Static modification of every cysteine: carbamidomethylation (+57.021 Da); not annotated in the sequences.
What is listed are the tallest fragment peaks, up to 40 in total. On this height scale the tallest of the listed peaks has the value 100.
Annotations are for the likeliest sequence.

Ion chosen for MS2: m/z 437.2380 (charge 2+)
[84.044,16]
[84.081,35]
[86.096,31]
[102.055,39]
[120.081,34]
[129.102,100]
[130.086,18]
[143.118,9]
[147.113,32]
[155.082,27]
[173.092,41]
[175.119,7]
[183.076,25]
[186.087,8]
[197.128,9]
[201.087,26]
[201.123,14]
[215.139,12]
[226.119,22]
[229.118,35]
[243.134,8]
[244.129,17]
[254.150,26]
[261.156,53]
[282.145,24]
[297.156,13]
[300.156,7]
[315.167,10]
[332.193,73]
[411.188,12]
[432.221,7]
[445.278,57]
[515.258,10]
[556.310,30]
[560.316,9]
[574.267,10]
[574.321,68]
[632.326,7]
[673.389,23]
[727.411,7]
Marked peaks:
147.113	y1 +K
261.156	y2 +N
445.278	y4 +AI
673.389	y6 +LN(+0.98)
201.087	b2 +AE
129.102	y1-H2O
130.086	y1-NH3
244.129	y2-NH3
183.076	b2-H2O
411.188	b4-H2O
173.092	a2
300.156	int(LN(+0.98)A)
84.044	imm E-H2O
84.081	imm K-NH3
86.096	imm L/I
102.055	imm E
Sequences that fit:
1. AELN(+0.98)AINK (prob. 0.98)
PTMs: deamidation on N4; Error: +1.3 ppm; Neutral mass: 872.461 Da

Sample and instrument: The sample under study is from Borreliella burgdorferi.